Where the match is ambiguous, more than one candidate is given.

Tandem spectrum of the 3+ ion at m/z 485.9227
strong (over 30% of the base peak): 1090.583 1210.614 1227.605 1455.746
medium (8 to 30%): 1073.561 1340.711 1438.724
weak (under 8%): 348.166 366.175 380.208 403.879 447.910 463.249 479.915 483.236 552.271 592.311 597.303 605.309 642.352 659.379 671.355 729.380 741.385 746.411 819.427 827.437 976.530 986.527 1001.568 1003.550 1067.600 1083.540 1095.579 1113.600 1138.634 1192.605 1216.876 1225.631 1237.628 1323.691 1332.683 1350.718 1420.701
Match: DIHSTRSKERLN
Certainty: 99%
Mods: none
Molecular formula: C59H102N22O21
Mass error: -8.7 ppm
Bonds covered: 9 of 11
Source protein: Neuronal membrane glycoprotein M6-a (Gpm6a, Q812E9)
Residues: 264-275
Protein's organism: Rattus norvegicus
Order not fixed by the main ion series: T5-R6, E9-R10
Fragment assignments: 659.379 y5, 746.411 y6, 1003.550 y8, 1090.583 y9, 1227.605 y10, 1340.711 y11, 366.175 b3, 463.249 b8++, 1210.614 b10, 1323.691 b11, 642.352 y5-NH3, 729.380 y6-NH3, 986.527 y8-NH3, 1073.561 y9-NH3, 605.309 y10-H2O++, 348.166 b3-H2O, 1192.605 b10-H2O, 597.303 b10-NH3++, 479.915 precursor-H2O+++, 1455.746 precursor

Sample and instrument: Origin (species): Rattus norvegicus. The sample: material: striatal slice releasate; extract: C18 microbead capture. These are peptides measured without any protease digest. Spectrometer: timsTOF Pro 2.